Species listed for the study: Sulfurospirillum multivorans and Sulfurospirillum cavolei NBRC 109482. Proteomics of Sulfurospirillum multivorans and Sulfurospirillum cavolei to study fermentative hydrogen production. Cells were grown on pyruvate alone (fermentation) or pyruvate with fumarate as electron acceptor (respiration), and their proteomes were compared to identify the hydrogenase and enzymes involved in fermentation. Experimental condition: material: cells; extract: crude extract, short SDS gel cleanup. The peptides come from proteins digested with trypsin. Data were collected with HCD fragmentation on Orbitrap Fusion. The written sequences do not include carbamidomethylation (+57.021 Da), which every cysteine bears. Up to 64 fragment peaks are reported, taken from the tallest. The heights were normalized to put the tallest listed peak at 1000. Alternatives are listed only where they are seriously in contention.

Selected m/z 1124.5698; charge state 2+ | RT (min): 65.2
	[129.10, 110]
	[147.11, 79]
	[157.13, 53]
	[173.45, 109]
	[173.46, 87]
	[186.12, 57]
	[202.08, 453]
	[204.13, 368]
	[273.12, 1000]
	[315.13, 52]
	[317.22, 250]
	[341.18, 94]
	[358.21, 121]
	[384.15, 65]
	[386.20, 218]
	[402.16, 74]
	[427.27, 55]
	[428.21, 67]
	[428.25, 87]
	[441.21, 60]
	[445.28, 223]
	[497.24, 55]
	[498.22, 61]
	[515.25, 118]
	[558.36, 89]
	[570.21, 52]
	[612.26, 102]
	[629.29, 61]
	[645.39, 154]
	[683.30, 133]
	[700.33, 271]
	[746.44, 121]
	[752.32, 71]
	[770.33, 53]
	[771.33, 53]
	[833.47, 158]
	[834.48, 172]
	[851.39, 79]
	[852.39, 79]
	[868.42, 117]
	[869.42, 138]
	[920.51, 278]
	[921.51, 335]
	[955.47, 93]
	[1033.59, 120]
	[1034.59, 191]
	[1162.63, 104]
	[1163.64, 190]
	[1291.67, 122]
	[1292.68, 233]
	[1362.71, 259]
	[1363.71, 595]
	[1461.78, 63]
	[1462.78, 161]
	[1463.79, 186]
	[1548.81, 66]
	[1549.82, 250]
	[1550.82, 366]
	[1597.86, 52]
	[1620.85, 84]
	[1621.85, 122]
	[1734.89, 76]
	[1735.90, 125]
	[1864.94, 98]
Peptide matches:
1. SNAIENASVAEELSSTSLQIGK | 0.70
2. SNALENASVAEELSSTSLQIGK | 0.30
Mass alone cannot separate the I and L versions.
Measured neutral mass: 2247.125 Da
Peaks accounted for for the first candidate: y1-H2O at 129.10 | y1 at 147.11 | y2-H2O at 186.12 | b2 at 202.08 | y2 at 204.13 | b3 at 273.12 | internal ENA at 315.13 | y3 at 317.22 | a4 at 358.21 | b4 at 386.20 | internal ENAS at 402.16 | y4-H2O at 427.27 | internal NAIE at 428.21 | y4-NH3 at 428.25 | y4 at 445.28 | b5-H2O at 497.24 | b5-NH3 at 498.22 | b5 at 515.25 | y5 at 558.36 | b6-NH3 at 612.26 | b6 at 629.29 | y6 at 645.39 | b7-NH3 at 683.30 | b7 at 700.33 | y7 at 746.44 | b8-NH3 at 770.33 | b8-NH3 isotope at 771.33 | y8 at 833.47 | b9-H2O at 868.42 | y9 at 920.51 | y10 at 1033.59 | y11 at 1162.63 | y12 at 1291.67 | y13 at 1362.71 | y14 at 1461.78 | y15 at 1548.81